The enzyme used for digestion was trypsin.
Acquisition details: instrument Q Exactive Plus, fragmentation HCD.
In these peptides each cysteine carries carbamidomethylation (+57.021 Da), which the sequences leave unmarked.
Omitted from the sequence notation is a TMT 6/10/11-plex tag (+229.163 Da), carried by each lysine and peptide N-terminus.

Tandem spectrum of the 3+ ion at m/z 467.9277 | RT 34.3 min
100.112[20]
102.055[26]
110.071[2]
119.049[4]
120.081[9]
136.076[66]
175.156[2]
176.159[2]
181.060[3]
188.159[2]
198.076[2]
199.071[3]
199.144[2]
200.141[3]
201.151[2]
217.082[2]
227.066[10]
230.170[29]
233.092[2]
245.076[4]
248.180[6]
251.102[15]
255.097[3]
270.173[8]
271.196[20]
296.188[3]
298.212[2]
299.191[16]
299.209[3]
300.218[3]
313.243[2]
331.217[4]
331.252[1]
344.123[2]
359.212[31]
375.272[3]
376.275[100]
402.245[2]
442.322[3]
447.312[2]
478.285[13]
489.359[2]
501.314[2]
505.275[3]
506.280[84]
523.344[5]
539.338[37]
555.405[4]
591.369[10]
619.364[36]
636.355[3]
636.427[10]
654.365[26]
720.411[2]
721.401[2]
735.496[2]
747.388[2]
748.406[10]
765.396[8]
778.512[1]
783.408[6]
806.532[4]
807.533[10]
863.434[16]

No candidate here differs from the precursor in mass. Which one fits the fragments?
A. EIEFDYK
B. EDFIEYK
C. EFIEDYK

EFIEDYK, labeled C. Tally of matched b and y ions: 7 for A, 5 for B and 10 for C.

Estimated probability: 0.99
Peaks accounted for: 102.055 = imm. E | 120.081 = imm. F | 136.076 = imm. Y | 217.082 = internal ED-28 | 227.066 = internal ED-18 | 230.170 = cleaved tag | 245.076 = internal ED | 270.173 = y2(2+) | 331.217 = a1 | 359.212 = b1 | 376.275 = y1 | 478.285 = a2 | 506.280 = b2 | 539.338 = y2 | 591.369 = a3 | 619.364 = b3 | 636.355 = y3-18 | 654.365 = y3 | 720.411 = a4 | 748.406 = b4 | 765.396 = y4-18 | 783.408 = y4 | 863.434 = b5